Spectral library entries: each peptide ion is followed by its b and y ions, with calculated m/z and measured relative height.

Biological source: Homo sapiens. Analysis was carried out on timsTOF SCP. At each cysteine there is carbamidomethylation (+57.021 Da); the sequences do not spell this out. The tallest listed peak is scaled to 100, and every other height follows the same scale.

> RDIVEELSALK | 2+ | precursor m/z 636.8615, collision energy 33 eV
331.234:55 y(3)
418.266:48 y(4)
531.350:67 y(5)
613.330:100 b(5)
742.373:78 b(6)
855.457:50 b(7)
888.504:78 y(8)
942.489:39 b(8)
1013.526:49 b(9)
1126.610:66 b(10)

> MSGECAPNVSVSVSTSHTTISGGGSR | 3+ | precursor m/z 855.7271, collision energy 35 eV
276.101:90 b(3)
405.144:14 b(4)
486.746:60 y(10)²⁺
520.247:38 y(6)
565.174:12 b(5)
624.302:77 y(13)²⁺
633.331:29 y(7)
636.212:45 b(6)
734.379:62 y(8)
766.887:56 y(16)²⁺
810.403:68 y(17)²⁺
835.427:32 y(9)
946.376:51 b(9)
965.485:62 y(20)²⁺
972.486:63 y(10)
1001.003:23 y(21)²⁺
1081.019:100 y(22)²⁺
1132.476:39 b(11)

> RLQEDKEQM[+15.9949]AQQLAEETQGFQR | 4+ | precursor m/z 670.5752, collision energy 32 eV
303.178:59 y(2)
497.733:58 y(8)²⁺
507.267:100 y(4)
527.294:9 b(4)
623.298:45 b(10)²⁺
635.326:45 y(5)
687.328:54 b(11)²⁺
736.374:38 y(6)
751.357:64 b(12)²⁺
807.899:64 b(13)²⁺
826.888:43 y(14)²⁺
865.416:21 y(7)
907.939:37 b(15)²⁺
994.459:13 y(8)
1077.000:40 y(18)²⁺

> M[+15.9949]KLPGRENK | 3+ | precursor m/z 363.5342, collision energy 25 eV
276.138:61 b(2)
350.690:89 y(6)²⁺
389.222:35 b(3)
390.198:74 y(3)
407.233:76 y(7)²⁺
471.280:100 y(8)²⁺
546.299:42 y(4)
603.321:20 y(5)
700.374:43 y(6)
813.458:36 y(7)

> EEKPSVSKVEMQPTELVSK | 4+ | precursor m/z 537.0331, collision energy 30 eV
234.145:26 y(2)
259.092:48 b(2)
333.213:34 y(3)
387.224:100 y(7)²⁺
443.237:44 b(8)²⁺
446.297:26 y(4)
484.240:29 b(4)
516.773:54 y(9)²⁺
557.293:14 b(10)²⁺
571.272:47 b(5)
575.340:34 y(5)
622.813:38 b(11)²⁺
670.341:19 b(6)
676.388:36 y(6)
738.392:33 y(13)²⁺
757.373:21 b(7)
773.440:44 y(7)
885.468:54 b(8)
1113.579:22 b(10)

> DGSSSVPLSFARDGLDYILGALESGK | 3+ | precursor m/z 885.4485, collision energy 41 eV
204.134:36 y(2)
260.088:29 b(3)
291.166:40 y(3)
347.120:24 b(4)
420.209:86 y(4)
434.152:43 b(5)
533.220:100 b(6)
533.293:23 y(5)
604.330:36 y(6)
630.273:48 b(7)
661.352:97 y(7)
774.436:27 y(8)
839.444:56 y(16)²⁺
884.413:30 b(17)²⁺
887.520:43 y(9)
940.955:54 b(18)²⁺
956.494:37 y(18)²⁺
997.497:79 b(19)²⁺
1013.036:42 y(19)²⁺
1048.495:33 b(11)
1050.583:37 y(10)
1061.526:48 b(21)²⁺
1061.563:84 y(20)²⁺
1111.097:85 y(21)²⁺
1154.613:31 y(22)²⁺

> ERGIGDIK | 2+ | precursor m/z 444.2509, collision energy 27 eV
260.197:61 y(2)
375.224:28 y(3)
432.245:41 y(4)
456.257:19 b(4)
513.278:19 b(5)
545.329:14 y(5)
602.351:12 y(6)
628.305:100 b(6)
741.389:19 b(7)

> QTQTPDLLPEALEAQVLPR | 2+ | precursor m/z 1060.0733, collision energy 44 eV
230.114:80 b(2)
358.172:90 b(3)
459.220:100 b(4)
671.299:78 b(6)
683.420:52 y(6)
812.462:57 y(7)
994.520:57 b(9)
1222.679:51 y(11)

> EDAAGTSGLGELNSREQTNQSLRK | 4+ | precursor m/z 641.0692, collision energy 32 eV
245.077:35 b(2)
303.214:50 y(2)
316.114:27 b(3)
387.151:62 b(4)
487.773:100 y(8)²⁺
503.330:30 y(4)
545.220:37 b(6)
630.344:11 y(10)²⁺
631.389:23 y(5)
673.860:24 y(11)²⁺
730.882:41 y(12)²⁺
745.432:58 y(6)
787.424:52 y(13)²⁺
846.479:37 y(7)
851.945:23 y(14)²⁺
880.456:96 y(15)²⁺
965.509:43 y(17)²⁺
1009.025:86 y(18)²⁺
1059.549:42 y(19)²⁺

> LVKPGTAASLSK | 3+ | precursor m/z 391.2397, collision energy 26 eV
434.261:100 y(4)
505.298:100 y(5)
576.335:63 y(6)
734.404:74 y(8)
831.457:67 y(9)

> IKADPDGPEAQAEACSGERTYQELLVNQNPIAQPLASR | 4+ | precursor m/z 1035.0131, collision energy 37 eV
262.151:39 y(2)
333.188:61 y(3)
428.250:32 b(4)
476.782:51 y(9)²⁺
533.804:30 y(10)²⁺
543.325:100 y(5)
597.833:35 y(11)²⁺
654.855:46 y(12)²⁺
671.383:38 y(6)
704.389:39 y(13)²⁺
742.421:10 y(7)
760.931:30 y(14)²⁺
855.505:24 y(8)
952.557:60 y(9)
991.947:27 b(19)²⁺
1066.600:36 y(10)
1193.580:55 b(12)
1194.659:4 y(11)
1365.637:15 b(25)²⁺
1415.172:30 b(26)²⁺

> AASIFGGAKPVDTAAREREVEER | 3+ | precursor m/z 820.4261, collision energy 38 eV
230.114:39 b(3)
304.162:62 y(2)
343.198:43 b(4)
532.273:49 y(4)
661.315:78 y(5)
673.345:23 y(11)²⁺
821.931:100 b(17)²⁺
828.919:60 y(14)²⁺
985.506:43 y(18)²⁺
1059.040:62 y(19)²⁺
1078.558:72 b(21)²⁺
1114.589:49 b(12)
1115.582:32 y(20)²⁺
1143.080:80 b(22)²⁺